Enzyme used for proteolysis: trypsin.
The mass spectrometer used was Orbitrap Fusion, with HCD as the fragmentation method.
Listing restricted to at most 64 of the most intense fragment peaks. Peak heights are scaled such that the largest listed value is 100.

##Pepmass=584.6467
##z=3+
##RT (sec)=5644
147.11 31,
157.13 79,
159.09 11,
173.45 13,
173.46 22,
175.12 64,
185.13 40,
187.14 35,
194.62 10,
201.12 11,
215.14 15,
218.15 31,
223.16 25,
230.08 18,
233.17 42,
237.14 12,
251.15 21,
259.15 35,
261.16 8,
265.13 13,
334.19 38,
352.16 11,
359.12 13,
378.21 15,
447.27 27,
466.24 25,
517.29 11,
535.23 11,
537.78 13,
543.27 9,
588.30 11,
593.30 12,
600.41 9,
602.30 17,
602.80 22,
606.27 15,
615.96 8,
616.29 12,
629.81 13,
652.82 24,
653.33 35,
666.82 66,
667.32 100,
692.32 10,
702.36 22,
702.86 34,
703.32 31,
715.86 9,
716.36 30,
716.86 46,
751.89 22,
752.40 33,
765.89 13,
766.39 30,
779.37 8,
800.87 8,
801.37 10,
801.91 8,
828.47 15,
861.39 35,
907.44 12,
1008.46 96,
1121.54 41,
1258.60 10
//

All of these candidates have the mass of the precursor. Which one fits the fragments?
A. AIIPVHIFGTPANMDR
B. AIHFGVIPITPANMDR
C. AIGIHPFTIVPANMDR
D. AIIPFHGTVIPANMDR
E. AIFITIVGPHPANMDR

Option A, AIIPVHIFGTPANMDR. Ion types: b and y; matched: 11 for A, 7 for B, 6 for C, 6 for D and 6 for E.

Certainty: 0.99
Peaks accounted for: a2 157.13; y1 175.12; b2 185.13; internal-PVH 334.19; y6^2 352.16; internal-IPVH 447.27; y4 535.23; y5 606.27; y11^2 629.81; y6 703.32; y8 861.39; y9 1008.46; y10 1121.54; y11 1258.60